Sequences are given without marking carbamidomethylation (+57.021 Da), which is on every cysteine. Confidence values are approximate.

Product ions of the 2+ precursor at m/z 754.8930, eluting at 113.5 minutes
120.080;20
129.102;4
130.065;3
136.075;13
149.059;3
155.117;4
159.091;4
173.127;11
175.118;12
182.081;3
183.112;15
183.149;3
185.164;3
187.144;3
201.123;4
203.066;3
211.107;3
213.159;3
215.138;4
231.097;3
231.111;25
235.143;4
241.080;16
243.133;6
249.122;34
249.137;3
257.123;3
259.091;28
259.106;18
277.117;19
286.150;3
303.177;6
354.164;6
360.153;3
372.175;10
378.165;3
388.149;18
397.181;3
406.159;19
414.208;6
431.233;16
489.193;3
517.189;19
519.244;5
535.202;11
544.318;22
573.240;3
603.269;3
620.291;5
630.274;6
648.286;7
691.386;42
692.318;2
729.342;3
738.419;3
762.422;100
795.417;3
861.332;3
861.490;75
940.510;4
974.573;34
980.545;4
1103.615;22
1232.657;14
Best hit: EFEELVAFIQQR
Estimated confidence: 0.90
Not ruled out: none
PTMs: none
Chemical formula: C69H105N17O21
Calculated monoisotopic mass: 1507.7671 Da
Mass error: +2.9 ppm
Intensity explained: 81%
From protein: Titin (Ttn, A2ASS6)
Protein's organism: Mus musculus
Stretches of unproven order: E1-F2
Assignments: 120.080 imm. F; 175.118 y1; 185.164 int LV-CO; 213.159 int LV; 215.138 int EL-CO; 231.097 int EE-CO; 241.080 int EE-H2O; 243.133 int EL; 249.122 a2; 257.123 int QQ; 259.091 int EE; 259.106 b2-H2O; 277.117 b2; 286.150 y2-NH3; 303.177 y2; 354.164 int EEL-H2O; 372.175 int EEL; 378.165 a3; 388.149 b3-H2O; 406.159 b3; 414.208 y3-NH3; 431.233 y3; 517.189 b4-H2O; 519.244 int FEEL; 535.202 b4; 544.318 y4; 620.291 a5; 630.274 b5-H2O; 648.286 b5; 691.386 y5; 729.342 b6-H2O; 762.422 y6; 861.490 y7; 974.573 y8; 1103.615 y9; 1232.657 y10

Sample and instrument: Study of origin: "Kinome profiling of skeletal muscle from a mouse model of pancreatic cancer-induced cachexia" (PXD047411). The sample under study is from Mus musculus. Recorded for this sample: strain: C57BL/6J; material: quadriceps muscle; extract: multiplexed kinase inhibitor bead enrichment. Peptides were generated by digestion with trypsin. Instrument and fragmentation method: Q Exactive HF, HCD.